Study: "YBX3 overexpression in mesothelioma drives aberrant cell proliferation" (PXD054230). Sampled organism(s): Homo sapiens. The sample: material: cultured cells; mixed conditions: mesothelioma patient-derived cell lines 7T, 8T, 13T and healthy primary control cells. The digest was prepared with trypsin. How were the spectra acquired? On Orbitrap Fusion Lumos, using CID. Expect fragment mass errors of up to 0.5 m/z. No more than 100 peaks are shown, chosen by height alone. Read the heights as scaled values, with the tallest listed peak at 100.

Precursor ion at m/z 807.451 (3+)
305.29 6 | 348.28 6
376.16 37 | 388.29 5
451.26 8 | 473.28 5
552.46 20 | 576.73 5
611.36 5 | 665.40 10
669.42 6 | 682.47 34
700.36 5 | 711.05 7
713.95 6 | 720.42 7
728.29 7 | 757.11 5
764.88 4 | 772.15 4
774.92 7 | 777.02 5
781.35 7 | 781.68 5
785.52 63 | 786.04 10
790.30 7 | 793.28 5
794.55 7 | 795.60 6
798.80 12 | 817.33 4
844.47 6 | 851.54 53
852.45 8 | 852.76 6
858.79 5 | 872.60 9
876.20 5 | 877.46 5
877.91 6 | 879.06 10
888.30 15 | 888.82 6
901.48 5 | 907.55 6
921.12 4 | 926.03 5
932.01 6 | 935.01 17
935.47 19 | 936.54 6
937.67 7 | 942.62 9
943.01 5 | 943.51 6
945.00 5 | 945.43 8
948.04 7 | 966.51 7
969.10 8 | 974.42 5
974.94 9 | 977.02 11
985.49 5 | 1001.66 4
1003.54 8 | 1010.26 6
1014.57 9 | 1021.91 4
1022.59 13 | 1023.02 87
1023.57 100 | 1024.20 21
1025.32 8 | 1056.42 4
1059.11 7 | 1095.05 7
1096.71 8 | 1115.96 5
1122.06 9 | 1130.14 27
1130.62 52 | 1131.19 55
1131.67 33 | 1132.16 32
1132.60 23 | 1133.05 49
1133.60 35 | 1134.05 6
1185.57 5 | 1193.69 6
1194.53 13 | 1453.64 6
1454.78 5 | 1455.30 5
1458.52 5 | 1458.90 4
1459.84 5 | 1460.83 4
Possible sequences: {"(tmtpro)-APPC(cam)EYK(tmtpro)DWLTK(tmtpro)": 0.99}
PTMs: a TMTpro tag on the N-terminus, carbamidomethylation on C4, a TMTpro tag on K7 and a TMTpro tag on K12
Molecular formula: C93[13C]21H177N19[15N]6O29S
Calculated monoisotopic mass: 2419.3391 Da
Intensity explained: 30%
Protein: DNA-dependent protein kinase catalytic subunit (PRKDC, P78527)
Residues: 3834-3845
Peak labels:
451.26,y1
552.46,y2
665.40,y3
851.54,y4
966.51,y5
781.68,y7++
974.94,y10++
1023.02,y11++
682.47,y11+++
376.16,b1
473.28,b2
1022.59,b6
785.52,b8++
935.47,b10++
348.28,a1
852.45,y4 13C